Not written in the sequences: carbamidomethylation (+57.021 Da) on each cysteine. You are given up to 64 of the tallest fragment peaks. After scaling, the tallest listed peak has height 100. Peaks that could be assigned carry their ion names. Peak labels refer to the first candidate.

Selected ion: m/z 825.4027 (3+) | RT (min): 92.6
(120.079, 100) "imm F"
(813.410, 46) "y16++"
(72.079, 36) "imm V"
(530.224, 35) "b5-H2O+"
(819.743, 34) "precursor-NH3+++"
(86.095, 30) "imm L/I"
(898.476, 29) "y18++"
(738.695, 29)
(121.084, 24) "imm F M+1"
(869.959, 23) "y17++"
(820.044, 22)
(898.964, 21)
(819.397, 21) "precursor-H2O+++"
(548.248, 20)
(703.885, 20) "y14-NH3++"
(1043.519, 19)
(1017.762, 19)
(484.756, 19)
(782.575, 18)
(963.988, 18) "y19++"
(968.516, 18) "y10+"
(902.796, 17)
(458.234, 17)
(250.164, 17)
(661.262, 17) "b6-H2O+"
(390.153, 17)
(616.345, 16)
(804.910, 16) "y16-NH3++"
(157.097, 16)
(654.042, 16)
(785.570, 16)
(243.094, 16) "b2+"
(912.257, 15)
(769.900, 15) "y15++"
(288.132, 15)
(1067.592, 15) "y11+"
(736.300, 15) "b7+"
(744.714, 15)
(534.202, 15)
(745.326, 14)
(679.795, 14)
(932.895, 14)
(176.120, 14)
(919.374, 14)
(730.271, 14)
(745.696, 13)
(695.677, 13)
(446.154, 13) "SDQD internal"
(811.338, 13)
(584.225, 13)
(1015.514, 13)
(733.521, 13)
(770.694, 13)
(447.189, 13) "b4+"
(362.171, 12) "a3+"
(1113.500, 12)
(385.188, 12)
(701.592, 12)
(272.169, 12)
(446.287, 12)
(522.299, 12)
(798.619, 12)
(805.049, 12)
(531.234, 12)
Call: (fo)-DVFGTMGLSDQDIVALSGGHTLGR (prob. 40%); else something else (prob. 60%)

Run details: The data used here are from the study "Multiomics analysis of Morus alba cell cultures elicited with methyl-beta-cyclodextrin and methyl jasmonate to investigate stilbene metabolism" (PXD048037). Taxon: Morus alba. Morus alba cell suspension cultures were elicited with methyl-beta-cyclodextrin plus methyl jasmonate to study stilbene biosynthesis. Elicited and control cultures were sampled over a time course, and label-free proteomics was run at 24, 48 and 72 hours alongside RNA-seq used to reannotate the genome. Conditions of this sample: material: suspension culture cells; extract: total protein, phenol extraction, tryptic digest; time: 24 h. Digested with trypsin. Fragment spectra were generated by CID and measured on 6550 iFunnel Q-TOF LC/MS.